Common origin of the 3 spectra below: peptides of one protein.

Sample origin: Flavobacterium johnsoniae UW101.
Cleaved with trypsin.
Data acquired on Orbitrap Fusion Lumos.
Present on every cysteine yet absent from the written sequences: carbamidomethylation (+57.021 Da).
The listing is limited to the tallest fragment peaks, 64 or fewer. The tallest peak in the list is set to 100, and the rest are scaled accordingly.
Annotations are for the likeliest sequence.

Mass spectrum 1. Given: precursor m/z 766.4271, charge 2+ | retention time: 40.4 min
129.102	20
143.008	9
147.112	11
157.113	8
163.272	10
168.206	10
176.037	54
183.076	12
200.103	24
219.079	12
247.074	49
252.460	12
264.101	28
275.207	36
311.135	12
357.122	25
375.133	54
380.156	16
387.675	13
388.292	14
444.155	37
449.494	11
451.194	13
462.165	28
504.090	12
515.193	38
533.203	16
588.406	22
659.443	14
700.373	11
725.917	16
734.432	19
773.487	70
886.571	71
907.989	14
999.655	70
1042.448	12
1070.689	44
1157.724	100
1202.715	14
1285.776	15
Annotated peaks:
y1 147.112
y2 275.207
y3 388.292
y5 588.406
y6 659.443
y7 773.487
y8 886.571
y9 999.655
y10 1070.689
y11 1157.724
y12 1285.776
b1 176.037
b2 247.074
b3 375.133
b4 462.165
b5 533.203
y1-H2O 129.102
b2-CH4SO 183.076
b3-CH4SO 311.135
b3-H2O 357.122
b4-H2O 444.155
b5-H2O 515.193
a2 219.079
precursor-CH4SO++ 734.432
internal-AQ 200.103
ID: (fo)-M(ox)AQSALLNASILKK, high

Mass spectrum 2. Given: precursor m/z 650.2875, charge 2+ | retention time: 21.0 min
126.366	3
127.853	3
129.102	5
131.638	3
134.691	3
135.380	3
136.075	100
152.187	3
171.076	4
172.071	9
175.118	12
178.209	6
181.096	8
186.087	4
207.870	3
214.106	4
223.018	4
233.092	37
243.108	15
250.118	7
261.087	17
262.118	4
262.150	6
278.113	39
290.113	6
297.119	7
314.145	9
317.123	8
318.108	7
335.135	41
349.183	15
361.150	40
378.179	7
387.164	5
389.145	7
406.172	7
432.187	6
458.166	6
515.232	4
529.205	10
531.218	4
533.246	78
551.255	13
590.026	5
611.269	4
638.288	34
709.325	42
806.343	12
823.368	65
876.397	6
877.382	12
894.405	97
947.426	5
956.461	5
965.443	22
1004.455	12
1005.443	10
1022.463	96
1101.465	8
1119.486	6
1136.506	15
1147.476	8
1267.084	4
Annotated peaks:
y1 175.118
y2 262.150
y3 349.183
y4 551.255
y5 638.288
y6 709.325
y7 823.368
y8 894.405
y9 965.443
y10 1022.463
y11 1136.506
b2 278.113
b3 335.135
b4 406.172
y4-H2O 533.246
y7-NH3 806.343
y8-H2O 876.397
y8-NH3 877.382
y9-H2O 947.426
y10-H2O 1004.455
y10-NH3 1005.443
y11-NH3 1119.486
b2-NH3 261.087
b3-H2O 317.123
b3-NH3 318.108
b4-NH3 389.145
a2 250.118
a4 378.179
internal-NG 172.071
internal-AN 186.087
internal-NGA 243.108
internal-SW(ox)-CO 262.118
internal-SW(ox) 290.113
internal-NGAA 314.145
internal-ASW(ox) 361.150
immonium Y 136.075
ID: YNGAANASW(ox)SSR, high

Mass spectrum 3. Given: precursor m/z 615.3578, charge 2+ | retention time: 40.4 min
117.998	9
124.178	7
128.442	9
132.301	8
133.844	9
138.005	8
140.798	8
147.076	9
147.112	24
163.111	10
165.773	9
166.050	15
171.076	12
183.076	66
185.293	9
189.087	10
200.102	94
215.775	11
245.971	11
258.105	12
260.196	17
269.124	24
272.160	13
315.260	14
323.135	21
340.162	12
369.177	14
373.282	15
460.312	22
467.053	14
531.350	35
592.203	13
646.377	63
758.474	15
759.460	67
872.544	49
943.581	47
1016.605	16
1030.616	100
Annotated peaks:
y1 147.112
y2 260.196
y3 373.282
y4 460.312
y5 531.350
y6 646.377
y7 759.460
y8 872.544
y9 943.581
y10 1030.616
b2 200.102
b2-NH3 183.076
b3-H2O 269.124
b4-H2O 340.162
internal-SAL 272.160
ID: AQSALLN(deam)ASILK, very high

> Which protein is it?
Succinate dehydrogenase (Or fumarate reductase) cytochrome b subunit, b558 family (Fjoh_0677, A5FM53).

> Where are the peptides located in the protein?
MAQSALLNASILKK (1-14), AQSALLNASILK (2-13), YNGAANASWSSR (95-106).

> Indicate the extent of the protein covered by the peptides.
Covered residues: 26/221 (12%).